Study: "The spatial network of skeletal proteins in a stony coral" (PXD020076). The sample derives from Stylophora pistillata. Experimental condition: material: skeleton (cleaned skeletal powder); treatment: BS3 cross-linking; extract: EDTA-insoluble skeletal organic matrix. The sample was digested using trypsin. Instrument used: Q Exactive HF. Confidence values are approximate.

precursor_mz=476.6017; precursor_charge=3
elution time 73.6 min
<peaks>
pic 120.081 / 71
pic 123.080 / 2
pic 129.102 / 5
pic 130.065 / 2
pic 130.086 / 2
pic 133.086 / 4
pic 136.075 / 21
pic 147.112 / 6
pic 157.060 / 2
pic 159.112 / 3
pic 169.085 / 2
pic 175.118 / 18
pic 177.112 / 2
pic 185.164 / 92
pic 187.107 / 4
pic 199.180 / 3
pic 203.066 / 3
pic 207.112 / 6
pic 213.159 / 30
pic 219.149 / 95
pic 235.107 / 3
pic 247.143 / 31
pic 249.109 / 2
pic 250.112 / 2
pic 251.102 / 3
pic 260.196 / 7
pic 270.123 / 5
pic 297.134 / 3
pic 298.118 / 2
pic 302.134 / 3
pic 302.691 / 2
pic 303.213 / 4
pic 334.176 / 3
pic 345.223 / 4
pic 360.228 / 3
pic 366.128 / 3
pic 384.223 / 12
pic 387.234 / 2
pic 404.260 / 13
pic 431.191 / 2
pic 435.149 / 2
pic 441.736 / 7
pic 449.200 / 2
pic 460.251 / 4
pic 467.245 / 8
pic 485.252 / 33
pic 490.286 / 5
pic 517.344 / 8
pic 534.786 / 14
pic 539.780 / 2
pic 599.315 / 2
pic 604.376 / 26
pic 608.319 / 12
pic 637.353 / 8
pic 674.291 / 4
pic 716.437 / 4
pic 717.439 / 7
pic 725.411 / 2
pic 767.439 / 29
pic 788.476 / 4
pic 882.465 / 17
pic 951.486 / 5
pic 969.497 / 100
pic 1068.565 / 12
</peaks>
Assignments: 175.12 (y1); 303.21 (y2); 404.26 (y3); 517.34 (y4); 604.38 (y5); 302.69 (y5^2); 767.44 (y6); 384.22 (y6^2); 882.47 (y7); 441.74 (y7^2); 969.50 (y8); 485.25 (y8^2); 1068.57 (y9); 534.79 (y9^2); 608.32 (y10^2); 213.16 (b2); 360.23 (b3); 387.23 (y3-17); 951.49 (y8-18); 599.32 (y10-18^2); 185.16 (a2); 159.11 (int. VS-28); 187.11 (int. VS); 203.07 (int. SD); 219.15 (int. VF-28); 247.14 (int. VF); 251.10 (int. YS); 302.13 (int. VSD); 334.18 (int. FVS); 366.13 (int. SDY); 449.20 (int. FVSD); 120.08 (imm F); 136.08 (imm Y)
What it could be: {"LVFVSDYSITKR": "high, 99%"}
Theoretical neutral mass: 1426.7820 Da
Precursor error: +0.9 ppm
Bonds covered: 10 of 11
Protein match: Deleted in malignant brain tumors 1 protein (Dmbt1, A0A2B4SY77)
Organism: Stylophora pistillata
Residues the ladder does not order: L1-V2